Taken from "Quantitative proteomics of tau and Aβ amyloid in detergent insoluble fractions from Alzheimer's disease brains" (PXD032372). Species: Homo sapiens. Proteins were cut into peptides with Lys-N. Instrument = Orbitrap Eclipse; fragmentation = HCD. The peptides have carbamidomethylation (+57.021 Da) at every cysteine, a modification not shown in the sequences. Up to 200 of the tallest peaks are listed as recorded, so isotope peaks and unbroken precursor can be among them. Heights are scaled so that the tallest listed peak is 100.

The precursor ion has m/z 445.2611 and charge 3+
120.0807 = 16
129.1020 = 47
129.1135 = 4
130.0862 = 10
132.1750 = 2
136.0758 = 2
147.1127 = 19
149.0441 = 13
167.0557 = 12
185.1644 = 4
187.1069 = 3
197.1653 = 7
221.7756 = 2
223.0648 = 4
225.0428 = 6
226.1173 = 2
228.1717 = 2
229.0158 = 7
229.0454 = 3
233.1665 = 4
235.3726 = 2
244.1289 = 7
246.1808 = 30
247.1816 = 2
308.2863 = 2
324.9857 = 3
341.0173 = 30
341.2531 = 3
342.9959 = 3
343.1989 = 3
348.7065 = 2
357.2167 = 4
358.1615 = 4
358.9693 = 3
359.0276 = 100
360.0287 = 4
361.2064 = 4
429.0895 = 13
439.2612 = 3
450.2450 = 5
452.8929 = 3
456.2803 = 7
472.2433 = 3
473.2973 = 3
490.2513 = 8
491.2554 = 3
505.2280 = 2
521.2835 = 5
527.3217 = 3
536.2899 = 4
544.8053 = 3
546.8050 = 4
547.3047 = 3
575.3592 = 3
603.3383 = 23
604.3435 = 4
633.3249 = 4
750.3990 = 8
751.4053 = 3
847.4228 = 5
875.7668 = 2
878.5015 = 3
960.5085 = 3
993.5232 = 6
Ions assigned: y1 (147.11), y2 (246.18), y3 (361.21), y4 (490.25), y5 (603.34), y6 (750.40), y7 (878.50), y8 (993.52), y9++ (546.81), b3 (341.25), b4 (456.28), b9++ (544.81), y1-H2O (129.10), y1-NH3 (130.09), y2-H2O (228.17), y3-H2O (343.20), y4-H2O (472.24), b6-H2O++ (357.22), b9-NH3++ (536.29), prec-H2O+++ (439.26), internal LED (358.16), internal FLED (505.23), imm(F) (120.08), y2 iso1 (247.18), y4 iso1 (491.26), y9++ iso1 (547.30), y5 iso1 (604.34), y6 iso1 (751.41)
Top hit: KLVDKFLEDVK
Confidence: confident
Elemental formula: C62H104N14O18
Precursor error: -2.9 ppm
Intensity explained: 45%
Precursor neutral mass: 1332.761 Da
Order taken from the database: K1-L2